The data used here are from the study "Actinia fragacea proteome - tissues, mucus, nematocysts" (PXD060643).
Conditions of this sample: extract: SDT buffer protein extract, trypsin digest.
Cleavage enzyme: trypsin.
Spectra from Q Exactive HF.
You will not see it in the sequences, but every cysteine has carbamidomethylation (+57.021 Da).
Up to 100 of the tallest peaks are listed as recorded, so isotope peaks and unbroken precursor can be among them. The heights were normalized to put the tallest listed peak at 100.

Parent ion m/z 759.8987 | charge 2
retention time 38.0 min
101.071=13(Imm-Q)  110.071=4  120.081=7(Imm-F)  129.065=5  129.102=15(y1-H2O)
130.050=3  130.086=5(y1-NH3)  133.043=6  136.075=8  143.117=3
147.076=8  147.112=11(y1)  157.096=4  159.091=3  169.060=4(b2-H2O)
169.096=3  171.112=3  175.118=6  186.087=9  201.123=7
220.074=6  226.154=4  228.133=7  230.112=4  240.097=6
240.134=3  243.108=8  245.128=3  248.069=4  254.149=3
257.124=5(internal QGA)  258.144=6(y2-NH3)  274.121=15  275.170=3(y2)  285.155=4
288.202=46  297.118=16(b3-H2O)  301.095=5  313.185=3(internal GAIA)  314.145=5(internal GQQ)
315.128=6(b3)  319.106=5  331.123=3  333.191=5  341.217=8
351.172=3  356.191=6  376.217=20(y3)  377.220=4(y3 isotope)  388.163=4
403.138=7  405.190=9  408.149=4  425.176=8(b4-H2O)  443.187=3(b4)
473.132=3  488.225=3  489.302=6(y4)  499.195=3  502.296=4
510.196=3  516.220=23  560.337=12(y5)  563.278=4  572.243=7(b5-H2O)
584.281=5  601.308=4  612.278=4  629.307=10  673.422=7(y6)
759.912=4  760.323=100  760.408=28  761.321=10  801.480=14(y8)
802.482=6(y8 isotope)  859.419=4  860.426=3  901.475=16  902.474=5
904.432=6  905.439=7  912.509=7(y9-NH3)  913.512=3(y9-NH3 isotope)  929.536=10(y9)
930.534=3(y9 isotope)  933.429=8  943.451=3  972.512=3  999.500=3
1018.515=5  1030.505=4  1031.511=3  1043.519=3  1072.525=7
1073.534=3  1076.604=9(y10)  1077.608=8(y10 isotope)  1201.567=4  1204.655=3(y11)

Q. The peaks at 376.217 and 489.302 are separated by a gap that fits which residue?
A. Difference 113.085, in line with leucine or isoleucine (L/I) (residue mass 113.084).

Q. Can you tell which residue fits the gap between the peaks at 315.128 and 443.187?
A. Gap: 128.059 | Match: glutamine (Q) | Residue mass: 128.059

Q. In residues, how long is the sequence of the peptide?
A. Its length is 14 residues.

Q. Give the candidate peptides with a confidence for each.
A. EGQQFQGAIAITQK, high, 99%

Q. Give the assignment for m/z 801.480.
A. The identity of the m/z 801.480 peak is y8: the last 8 residues (GAIAITQK), charge 1+.

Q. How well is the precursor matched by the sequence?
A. m/z (calc) = 759.8992; error = -0.6 ppm.

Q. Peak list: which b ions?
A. b3 and b4.